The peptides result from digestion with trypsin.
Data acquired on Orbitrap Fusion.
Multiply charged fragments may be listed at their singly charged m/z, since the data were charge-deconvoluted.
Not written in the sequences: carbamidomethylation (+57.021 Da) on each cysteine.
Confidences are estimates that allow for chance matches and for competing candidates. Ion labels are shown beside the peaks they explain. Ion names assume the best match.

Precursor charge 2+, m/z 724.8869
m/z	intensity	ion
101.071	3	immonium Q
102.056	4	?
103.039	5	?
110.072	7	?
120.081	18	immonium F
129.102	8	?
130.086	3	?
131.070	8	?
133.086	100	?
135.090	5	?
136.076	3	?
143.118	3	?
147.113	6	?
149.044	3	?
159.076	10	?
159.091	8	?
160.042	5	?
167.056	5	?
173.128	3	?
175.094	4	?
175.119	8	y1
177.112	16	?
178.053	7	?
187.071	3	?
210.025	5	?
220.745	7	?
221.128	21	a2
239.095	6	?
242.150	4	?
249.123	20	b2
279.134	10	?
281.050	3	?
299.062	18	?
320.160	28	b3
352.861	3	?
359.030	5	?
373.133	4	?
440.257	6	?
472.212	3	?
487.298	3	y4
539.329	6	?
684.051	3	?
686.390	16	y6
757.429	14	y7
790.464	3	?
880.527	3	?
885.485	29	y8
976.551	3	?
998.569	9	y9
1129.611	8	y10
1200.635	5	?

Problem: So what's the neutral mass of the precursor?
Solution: A neutral mass of 1447.759 Da follows from (m/z − 1.00728) × 2.

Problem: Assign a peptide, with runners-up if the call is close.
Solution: TFAMLQAAQAQLR (very high, 99%)

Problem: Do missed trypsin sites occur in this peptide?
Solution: No missed sites.

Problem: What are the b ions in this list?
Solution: b2 and b3.

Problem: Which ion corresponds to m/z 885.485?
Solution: Assignment for m/z 885.485: y8, i.e. the last 8 residues (QAAQAQLR), charge 1+.